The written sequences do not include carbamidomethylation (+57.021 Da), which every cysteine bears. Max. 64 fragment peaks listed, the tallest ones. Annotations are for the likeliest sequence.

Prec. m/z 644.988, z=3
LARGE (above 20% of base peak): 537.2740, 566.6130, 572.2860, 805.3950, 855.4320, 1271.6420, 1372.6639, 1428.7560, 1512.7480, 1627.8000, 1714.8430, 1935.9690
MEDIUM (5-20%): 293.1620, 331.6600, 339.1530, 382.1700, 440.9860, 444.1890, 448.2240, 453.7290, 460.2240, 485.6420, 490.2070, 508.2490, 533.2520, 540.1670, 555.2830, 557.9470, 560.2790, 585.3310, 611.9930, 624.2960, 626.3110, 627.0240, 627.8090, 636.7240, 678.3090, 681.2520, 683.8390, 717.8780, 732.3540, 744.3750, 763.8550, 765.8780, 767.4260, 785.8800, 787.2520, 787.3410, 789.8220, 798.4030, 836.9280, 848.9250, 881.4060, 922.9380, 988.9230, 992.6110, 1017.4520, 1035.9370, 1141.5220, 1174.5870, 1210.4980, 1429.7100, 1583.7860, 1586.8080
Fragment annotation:
537.2740  y_10++
572.2860  y_17+++
627.8090  y_12-NH3++
765.8780  y_15++
798.4030  y_7
805.3950  y_16-H2O++
848.9250  y_17-H2O++
855.4320  y_8
922.9380  y_18-NH3++
1174.5870  y_11
1271.6420  y_12
1429.7100  y_14
1512.7480  y_15-H2O
1627.8000  y_16
1714.8430  y_17
Candidate sequences:
1. AFSPTGTPTAFGNVHSVDK: confident
Calculated mass: 1931.9377 Da
Bonds covered: 9 of 18
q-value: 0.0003
Protein match: Outer membrane protein beta-barrel domain-containing protein (Fjoh_1311, A5FKD0)
Precursor neutral mass: 1931.942 Da
Peptide ends: one end was not made by the enzyme

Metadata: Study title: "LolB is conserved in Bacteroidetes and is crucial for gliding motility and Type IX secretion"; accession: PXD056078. The sample analysed here came from Flavobacterium johnsoniae. The digesting enzyme was trypsin. Measurements were performed with timsTOF Pro as the instrument.